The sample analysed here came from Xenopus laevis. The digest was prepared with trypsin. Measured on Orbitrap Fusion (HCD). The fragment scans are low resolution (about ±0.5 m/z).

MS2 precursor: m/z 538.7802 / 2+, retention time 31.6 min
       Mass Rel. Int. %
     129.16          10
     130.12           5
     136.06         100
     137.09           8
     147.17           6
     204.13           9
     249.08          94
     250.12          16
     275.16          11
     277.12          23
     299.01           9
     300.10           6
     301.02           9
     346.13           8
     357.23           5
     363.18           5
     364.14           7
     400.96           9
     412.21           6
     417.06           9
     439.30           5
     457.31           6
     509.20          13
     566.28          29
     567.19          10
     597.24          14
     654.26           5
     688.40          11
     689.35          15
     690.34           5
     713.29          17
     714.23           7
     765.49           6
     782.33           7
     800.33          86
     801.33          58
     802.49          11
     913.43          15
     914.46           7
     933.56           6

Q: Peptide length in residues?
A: The peptide has 10 residues.

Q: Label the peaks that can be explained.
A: 147.17: y1, 204.13: y2, 275.16: y3, 412.21: y4, 509.20: y5, 566.28: y6, 713.29: y7, 357.23: y7++, 800.33: y8, 400.96: y8++, 913.43: y9, 457.31: y9++, 277.12: b2, 364.14: b3, 129.16: y1-H2O, 782.33: y8-H2O, 346.13: b3-H2O, 249.08: a2, 567.19: y6 isotope, 714.23: y7 isotope, 914.46: y9 isotope

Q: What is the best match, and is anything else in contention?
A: YLSFGPHAGK
How sure: 0.99
Other contenders: none in contention

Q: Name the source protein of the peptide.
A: Large ribosomal subunit protein eL14 (LOC121394610, A0A1L8FWH1), residues 14 to 23; number of other genes with the same peptide: 1.

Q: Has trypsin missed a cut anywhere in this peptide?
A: The peptide contains none.

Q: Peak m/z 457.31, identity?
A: m/z 457.31 represents y9++, namely the last 9 residues (LSFGPHAGK), charge 2+.

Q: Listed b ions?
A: b2 and b3.